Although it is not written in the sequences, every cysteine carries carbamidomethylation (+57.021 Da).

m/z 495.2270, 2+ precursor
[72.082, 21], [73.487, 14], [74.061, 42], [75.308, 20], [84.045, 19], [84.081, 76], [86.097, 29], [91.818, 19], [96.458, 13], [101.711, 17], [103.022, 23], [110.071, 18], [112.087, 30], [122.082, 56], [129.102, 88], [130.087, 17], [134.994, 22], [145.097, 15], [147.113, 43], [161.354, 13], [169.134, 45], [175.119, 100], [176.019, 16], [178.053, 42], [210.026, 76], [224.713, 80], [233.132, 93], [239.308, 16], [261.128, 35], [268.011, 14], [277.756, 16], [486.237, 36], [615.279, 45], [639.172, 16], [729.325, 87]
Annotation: 175.119 y1+, 486.237 y4+, 615.279 y5+, 729.325 y6+, 261.128 b2+, 233.132 a2+, 84.045 imm E-H2O, 86.097 imm L/I, 110.071 imm H, 112.087 imm R-NH3
Proposed sequence: M(ox)LNESSHR
Chance of being right: 99%
Modified residues: oxidation on M1
Chemical formula: C38H64N14O15S
Calculated monoisotopic mass: 988.4396 Da
Mass error: -0.2 ppm
Share of listed intensity explained: 37%
Backbone bonds with an ion: 4 of 7
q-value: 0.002
Protein match: Endoplasmic reticulum transmembrane helix translocase (SPF1, P39986)
Position in protein: 685-692
Species: Saccharomyces cerevisiae
Stretches of unproven order: M1-L2, S5-H7

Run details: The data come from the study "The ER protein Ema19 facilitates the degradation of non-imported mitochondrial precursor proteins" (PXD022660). Organisms in this study: Chlamydomonas reinhardtii and Saccharomyces cerevisiae. Sample conditions: material: cell lysate; medium: full medium with 2% glucose; extract: GFP-Trap co-immunoprecipitation, on-bead tryptic digest. Proteins were subjected to digestion with trypsin. The instrument used was Q Exactive HF. Fragment m/z values are singly charged equivalents where a charge could be assigned, and as recorded otherwise.